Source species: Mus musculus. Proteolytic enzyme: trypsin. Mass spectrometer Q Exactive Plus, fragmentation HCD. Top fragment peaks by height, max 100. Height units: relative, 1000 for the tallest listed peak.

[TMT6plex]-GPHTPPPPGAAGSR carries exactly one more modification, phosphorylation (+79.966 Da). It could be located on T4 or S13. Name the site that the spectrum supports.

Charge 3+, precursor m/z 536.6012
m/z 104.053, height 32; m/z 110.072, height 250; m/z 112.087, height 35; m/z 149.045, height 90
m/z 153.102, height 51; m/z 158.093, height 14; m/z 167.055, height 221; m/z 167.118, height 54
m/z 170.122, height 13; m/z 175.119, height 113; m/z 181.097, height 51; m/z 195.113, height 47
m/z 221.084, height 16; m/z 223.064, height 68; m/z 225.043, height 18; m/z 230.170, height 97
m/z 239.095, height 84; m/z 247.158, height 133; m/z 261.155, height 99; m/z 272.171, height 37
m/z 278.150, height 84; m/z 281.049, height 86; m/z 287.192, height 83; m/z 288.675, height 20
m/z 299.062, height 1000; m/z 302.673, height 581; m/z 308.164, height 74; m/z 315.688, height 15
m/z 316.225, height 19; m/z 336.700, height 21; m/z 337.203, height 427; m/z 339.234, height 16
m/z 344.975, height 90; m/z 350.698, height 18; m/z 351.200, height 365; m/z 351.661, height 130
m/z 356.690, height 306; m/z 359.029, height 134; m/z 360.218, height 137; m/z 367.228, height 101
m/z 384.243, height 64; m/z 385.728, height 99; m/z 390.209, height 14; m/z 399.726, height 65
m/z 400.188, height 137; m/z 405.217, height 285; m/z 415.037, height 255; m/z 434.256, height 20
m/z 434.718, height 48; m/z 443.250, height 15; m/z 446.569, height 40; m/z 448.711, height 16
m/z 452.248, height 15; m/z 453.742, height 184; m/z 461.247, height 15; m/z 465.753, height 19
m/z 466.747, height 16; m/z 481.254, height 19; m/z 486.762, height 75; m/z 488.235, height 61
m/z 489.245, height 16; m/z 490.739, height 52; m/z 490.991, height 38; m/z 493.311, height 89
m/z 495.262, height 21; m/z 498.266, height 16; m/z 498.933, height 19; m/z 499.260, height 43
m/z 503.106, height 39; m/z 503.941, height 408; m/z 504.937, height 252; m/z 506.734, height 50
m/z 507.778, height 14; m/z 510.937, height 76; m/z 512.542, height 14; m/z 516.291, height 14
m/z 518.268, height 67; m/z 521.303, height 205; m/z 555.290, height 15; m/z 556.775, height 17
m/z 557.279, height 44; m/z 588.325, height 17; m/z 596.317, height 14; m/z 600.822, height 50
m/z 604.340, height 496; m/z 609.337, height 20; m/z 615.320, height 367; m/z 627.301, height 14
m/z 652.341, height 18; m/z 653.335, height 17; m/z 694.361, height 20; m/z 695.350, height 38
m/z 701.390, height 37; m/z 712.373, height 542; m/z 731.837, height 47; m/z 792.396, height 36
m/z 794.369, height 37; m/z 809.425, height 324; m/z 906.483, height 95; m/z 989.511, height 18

The modification lies on T4, hence [TMT6plex]-GPHT[Phospho]PPPPGAAGSR. T4 accounts for y7 at 615.320, y8 at 712.373 and y9 at 809.425, which S13 cannot do.

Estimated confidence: firm
Peaks accounted for:
- b4-H3PO4²⁺, 302.673
- y8, 712.373
- b4-H3PO4, 604.340
- prec-H3PO4³⁺, 503.941
- y7, 615.320
- b5-H3PO4²⁺, 351.200
- y9, 809.425
- y8²⁺, 356.690
- y9²⁺, 405.217
- immonium H, 110.072
- b3, 521.303
- y10²⁺, 453.742
- b5²⁺, 400.188
- b4²⁺, 351.661
- y1, 175.119
- b3²⁺, 261.155
- whole tag, 230.170
- y10, 906.483
- a3, 493.311
- b1, 287.192
- y7²⁺, 308.164
- y6, 518.268
- b6-H3PO4²⁺, 399.726
- b2, 384.243
- b7-H2O²⁺, 488.235
- internal PP-CO, 167.118
- internal PP, 195.113
- y8-NH3, 695.350
- b5-H3PO4, 701.390
- y9-NH3, 792.396
- immonium R-NH3, 112.087
- y11-H3PO4²⁺, 495.262
- y8-H2O, 694.361
- y11-H3PO4, 989.511
- b6²⁺, 448.711
- y5, 461.247
- y4, 390.209
- y1-NH3, 158.093